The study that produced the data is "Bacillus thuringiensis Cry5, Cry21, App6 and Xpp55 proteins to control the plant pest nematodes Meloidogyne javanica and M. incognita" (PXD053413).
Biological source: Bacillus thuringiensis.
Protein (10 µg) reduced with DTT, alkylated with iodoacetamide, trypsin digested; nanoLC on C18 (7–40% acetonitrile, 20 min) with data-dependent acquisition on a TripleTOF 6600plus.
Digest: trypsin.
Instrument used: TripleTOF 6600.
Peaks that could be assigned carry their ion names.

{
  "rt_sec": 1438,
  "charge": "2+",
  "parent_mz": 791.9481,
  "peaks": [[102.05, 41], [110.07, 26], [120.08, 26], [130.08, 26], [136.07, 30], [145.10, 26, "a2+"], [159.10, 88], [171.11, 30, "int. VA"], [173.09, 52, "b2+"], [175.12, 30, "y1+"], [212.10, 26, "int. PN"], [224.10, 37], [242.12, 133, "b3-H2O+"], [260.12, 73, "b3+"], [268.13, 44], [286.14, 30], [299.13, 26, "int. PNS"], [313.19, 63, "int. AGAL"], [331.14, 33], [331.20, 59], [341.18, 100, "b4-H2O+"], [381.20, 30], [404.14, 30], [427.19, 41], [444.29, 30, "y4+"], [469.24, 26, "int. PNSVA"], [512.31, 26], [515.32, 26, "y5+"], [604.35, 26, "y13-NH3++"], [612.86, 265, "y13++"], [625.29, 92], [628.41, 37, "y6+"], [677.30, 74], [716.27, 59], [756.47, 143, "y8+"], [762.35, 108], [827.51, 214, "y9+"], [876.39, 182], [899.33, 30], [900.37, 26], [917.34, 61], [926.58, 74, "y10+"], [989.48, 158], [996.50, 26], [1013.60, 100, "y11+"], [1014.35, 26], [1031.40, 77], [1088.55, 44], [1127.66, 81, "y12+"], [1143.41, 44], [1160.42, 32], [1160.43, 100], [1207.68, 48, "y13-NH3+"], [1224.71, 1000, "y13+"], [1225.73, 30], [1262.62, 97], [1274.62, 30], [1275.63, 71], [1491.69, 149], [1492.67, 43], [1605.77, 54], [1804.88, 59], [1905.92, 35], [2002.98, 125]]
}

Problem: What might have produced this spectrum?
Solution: ATSVPNSVAGALAGVIR, probability 0.99
Looks chimeric with: STHTC[Carbamidomethyl]ESNNEPTSILGC[Carbamidomethyl]WVINHSYEAR (4+, m/z 791.36): 427.19 (b4+); 625.29 (y5+); 716.27 (b6+); 762.35 (y6+); 876.39 (y7+); 917.34 (b8+); 989.48 (y8+); 1088.55 (y9+); 1160.43 (b10+); 1274.62 (y10+); 1804.88 (y15+); 1905.92 (y16+); 2002.98 (y17+)